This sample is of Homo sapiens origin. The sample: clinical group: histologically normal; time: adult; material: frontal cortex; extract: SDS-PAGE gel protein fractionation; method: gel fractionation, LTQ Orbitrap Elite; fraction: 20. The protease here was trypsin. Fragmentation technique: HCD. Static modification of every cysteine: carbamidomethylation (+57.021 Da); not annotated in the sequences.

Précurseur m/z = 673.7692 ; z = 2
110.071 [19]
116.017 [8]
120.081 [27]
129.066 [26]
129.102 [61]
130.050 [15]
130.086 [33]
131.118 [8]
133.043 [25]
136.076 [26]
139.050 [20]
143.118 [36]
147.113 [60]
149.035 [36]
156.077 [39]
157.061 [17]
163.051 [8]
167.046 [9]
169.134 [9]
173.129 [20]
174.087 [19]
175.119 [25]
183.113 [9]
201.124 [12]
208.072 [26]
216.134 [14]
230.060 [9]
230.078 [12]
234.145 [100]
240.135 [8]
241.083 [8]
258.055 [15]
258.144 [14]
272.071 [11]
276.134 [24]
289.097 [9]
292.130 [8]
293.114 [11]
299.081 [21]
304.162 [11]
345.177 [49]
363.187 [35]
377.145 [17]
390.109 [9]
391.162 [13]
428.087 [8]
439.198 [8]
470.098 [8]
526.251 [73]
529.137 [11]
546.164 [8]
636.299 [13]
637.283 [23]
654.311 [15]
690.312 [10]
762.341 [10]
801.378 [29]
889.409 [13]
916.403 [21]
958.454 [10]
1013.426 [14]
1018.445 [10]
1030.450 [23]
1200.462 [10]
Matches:
- (+42.01)-NCNDFQYESK	99%
Calculated monoisotopic mass: 1345.5245 Da | Mass error: -0.5 ppm | Explained intensity: 64% | Cleavages seen: 9 of 9 | Observed mass: 1345.524 Da | Stretches of unproven order: none
Ion assignments: 147.11 -> y1; 234.15 -> y2; 363.19 -> y3; 526.25 -> y4; 654.31 -> y5; 801.38 -> y6; 916.40 -> y7; 1030.45 -> y8; 157.06 -> b1; 546.16 -> b4; 129.10 -> y1-H2O; 130.09 -> y1-NH3; 216.13 -> y2-H2O; 345.18 -> y3-H2O; 636.30 -> y5-H2O; 637.28 -> y5-NH3; 1013.43 -> y8-NH3; 299.08 -> b2-H2O; 529.14 -> b4-NH3; 129.07 -> a1; 289.10 -> a2; 230.08 -> ND internal; 276.13 -> FQ internal; 292.13 -> QY internal; 293.11 -> YE internal; 377.15 -> NDF internal; 390.11 -> CND internal; 391.16 -> DFQ internal; 439.20 -> FQY internal; 120.08 -> immonium F; 133.04 -> immonium C(cam); 136.08 -> immonium Y